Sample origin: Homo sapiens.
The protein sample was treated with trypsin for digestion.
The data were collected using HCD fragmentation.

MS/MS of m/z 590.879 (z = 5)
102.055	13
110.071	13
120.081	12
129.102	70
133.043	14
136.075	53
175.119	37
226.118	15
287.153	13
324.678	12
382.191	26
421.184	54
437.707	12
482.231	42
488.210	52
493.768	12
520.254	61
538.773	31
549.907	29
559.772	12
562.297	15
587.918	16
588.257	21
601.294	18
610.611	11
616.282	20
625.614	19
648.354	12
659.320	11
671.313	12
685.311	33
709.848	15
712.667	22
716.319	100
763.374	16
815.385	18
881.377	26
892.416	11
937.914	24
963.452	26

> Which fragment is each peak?
- 102.06: imm(E)
- 110.07: imm(H)
- 133.04: imm(C(cam))
- 136.08: imm(Y)
- 175.12: y1
- 324.68: y5++
- 382.19: y6++
- 421.18: y3
- 437.71: y7-H2O++
- 482.23: y8++
- 488.21: b4
- 520.25: y4
- 538.77: y9++
- 549.91: b13+++
- 587.92: b14+++
- 588.26: b14+++ 13C
- 601.29: b5
- 625.61: b15+++
- 648.35: y5
- 659.32: y16+++
- 685.31: b11++
- 709.85: y12++
- 712.67: y17+++
- 716.32: b6
- 763.37: y6
- 815.39: b7
- 881.38: b14++
- 892.42: y7
- 937.91: b15++
- 963.45: y8

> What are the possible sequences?
SREDLDVC(cam)KEHYDNLLAEDKVMDR (99%)

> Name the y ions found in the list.
y1, y3, y4, y5, y6, y7, y8, y9, y12, y16 and y17.

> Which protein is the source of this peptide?
Cilia- and flagella-associated protein 43 (CFAP43, Q8NDM7), residues 1266 to 1289.

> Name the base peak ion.
That peak, m/z 716.319, is b6: the first 6 residues (SREDLD), charge 1+.